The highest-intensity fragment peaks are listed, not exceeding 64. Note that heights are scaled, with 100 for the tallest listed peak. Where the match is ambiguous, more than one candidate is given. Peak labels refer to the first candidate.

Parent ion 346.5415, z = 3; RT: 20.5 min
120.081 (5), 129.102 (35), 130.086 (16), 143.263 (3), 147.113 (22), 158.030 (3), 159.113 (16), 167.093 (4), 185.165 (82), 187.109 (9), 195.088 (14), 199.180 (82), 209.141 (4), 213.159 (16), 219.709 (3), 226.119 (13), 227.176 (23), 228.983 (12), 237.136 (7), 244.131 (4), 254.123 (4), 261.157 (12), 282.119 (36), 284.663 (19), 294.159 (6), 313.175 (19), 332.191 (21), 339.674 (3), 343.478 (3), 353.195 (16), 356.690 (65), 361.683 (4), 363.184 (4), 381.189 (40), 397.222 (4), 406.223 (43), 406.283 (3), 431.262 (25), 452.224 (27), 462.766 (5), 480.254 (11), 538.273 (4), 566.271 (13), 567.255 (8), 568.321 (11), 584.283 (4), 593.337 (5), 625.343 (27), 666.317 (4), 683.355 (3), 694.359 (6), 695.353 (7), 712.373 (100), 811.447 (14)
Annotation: y_1-H2O at 129.10, y_1-NH3 at 130.09, y_1 at 147.11, int(VS-CO) at 159.11, int(GH-CO) at 167.09, int(LV-CO) at 185.17, int(VS) at 187.11, int(GH) at 195.09, a_2 at 199.18, int(HV-CO) at 209.14, int(LV) at 213.16, b_2 at 227.18, int(HV) at 237.14, y_2-NH3 at 244.13, y_2 at 261.16, int(SGH) at 282.12, y_5^2+ at 284.66, int(GHV) at 294.16, y_6^2+ at 313.18, y_3 at 332.19, y_7^2+ at 356.69, int(VSGH) at 381.19, y_8-H2O^2+ at 397.22, y_8^2+ at 406.22, y_4 at 431.26, y_9^2+ at 462.77, y_5 at 568.32, y_6 at 625.34, y_7-H2O at 694.36, y_7-NH3 at 695.35, y_7 at 712.37, y_8 at 811.45
Candidate: ILVSGHVANK
How sure: 99%
Not ruled out: none in contention
PTMs: none
Theoretical neutral mass: 1036.6029 Da
Residues the ladder does not order: none

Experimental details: Sample details: organism: Metallosphaera javensis; material: whole cells; treatment: none (host monoculture). Proteins were proteolysed with trypsin. MS/MS on Orbitrap Exploris 480, fragmentation by HCD.